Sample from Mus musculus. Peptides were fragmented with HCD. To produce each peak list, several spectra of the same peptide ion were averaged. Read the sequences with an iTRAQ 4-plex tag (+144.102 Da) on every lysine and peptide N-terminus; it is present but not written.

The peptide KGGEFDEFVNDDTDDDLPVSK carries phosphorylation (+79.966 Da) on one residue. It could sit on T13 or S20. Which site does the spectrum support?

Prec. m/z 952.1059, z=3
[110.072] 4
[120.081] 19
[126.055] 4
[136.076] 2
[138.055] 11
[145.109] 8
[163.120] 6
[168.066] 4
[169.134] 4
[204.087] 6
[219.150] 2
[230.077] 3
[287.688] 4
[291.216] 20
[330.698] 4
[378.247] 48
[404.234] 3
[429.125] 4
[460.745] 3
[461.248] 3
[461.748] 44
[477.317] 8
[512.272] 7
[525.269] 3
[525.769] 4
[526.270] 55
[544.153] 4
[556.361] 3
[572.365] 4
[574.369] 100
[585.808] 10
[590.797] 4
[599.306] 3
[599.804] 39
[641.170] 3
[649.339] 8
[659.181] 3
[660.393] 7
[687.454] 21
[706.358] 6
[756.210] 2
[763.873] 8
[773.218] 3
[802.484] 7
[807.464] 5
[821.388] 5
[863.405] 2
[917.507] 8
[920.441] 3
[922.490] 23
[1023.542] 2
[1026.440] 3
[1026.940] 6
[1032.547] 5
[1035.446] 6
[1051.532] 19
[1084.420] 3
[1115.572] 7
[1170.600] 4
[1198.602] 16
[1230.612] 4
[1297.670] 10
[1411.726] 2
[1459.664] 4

The modification is on T13: KGGEFDEFVNDDT(+79.97)DDDLPVSK. Putting the modification on T13 matches y2 at 378.247, y4 at 574.369 and y5 at 687.454; putting it on S20 does not.

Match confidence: 0.99
Annotated peaks:
291.216  y1
378.247  y2
477.317  y3
574.369  y4
287.688  y4++
687.454  y5
802.484  y6
917.507  y7
660.393  b4
330.698  b4++
807.464  b5
404.234  b5++
922.490  b6
461.748  b6++
1051.532  b7
526.270  b7++
1198.602  b8
599.804  b8++
1297.670  b9
649.339  b9++
706.358  b10++
763.873  b11++
821.388  b12++
556.361  y4-H2O
1115.572  y9-H3PO4
1459.664  y12-H3PO4
590.797  b8-H2O++
1035.446  b16-H3PO4++
1023.542  a7
1170.600  a8
230.077  int ND
120.081  imm(F)
145.109  whole tag